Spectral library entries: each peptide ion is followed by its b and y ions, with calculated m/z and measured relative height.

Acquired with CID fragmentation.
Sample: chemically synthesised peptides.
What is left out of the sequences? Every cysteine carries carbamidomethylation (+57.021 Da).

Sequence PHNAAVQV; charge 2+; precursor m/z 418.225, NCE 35
235.119	300 [b2];
246.145	2000 [y2];
295.656	1300 [b6++];
345.213	2200 [y3];
359.685	10000 [b7++];
491.236	2200 [b5];
590.305	4800 [b6];
601.330	200 [y6];
718.363	1700 [b7]

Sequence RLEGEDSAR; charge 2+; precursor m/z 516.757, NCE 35
175.119	1266 [y1];
246.156	127 [y2];
270.192	253 [b2];
333.188	8354 [y3];
382.164	127 [y7++];
394.183	253 [b7++];
399.235	1266 [b3];
429.701	127 [b8++];
438.707	1772 [y8++];
448.215	1519 [y4];
456.257	127 [b4];
585.299	1519 [b5];
634.279	1898 [y6];
700.326	10000 [b6];
763.322	759 [y7];
787.358	886 [b7];
858.395	1898 [b8];
876.406	1393 [y8]

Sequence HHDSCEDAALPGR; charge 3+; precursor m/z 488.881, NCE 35
165.100	300 [y3++];
175.119	400 [y1];
221.642	900 [y4++];
232.140	200 [y2];
257.161	100 [y5++];
275.125	200 [b2];
292.679	200 [y6++];
319.111	200 [b5++];
329.193	10000 [y3];
350.193	300 [y7++];
383.632	1700 [b6++];
390.152	300 [b3];
414.714	200 [y8++];
441.146	4600 [b7++];
442.277	6499 [y4];
477.184	9102 [b4];
512.183	9902 [b9++];
513.314	7998 [y5];
538.245	200 [y10++];
568.725	9600 [b10++];
584.352	1700 [y6];
595.759	700 [y11++];
617.251	300 [b11++];
637.215	300 [b5];
645.762	400 [b12++];
664.288	300 [y12++];
699.378	1100 [y7];
766.257	500 [b6];
881.284	300 [b7];
952.321	200 [b8];
1023.358	600 [b9];
1136.443	200 [b10]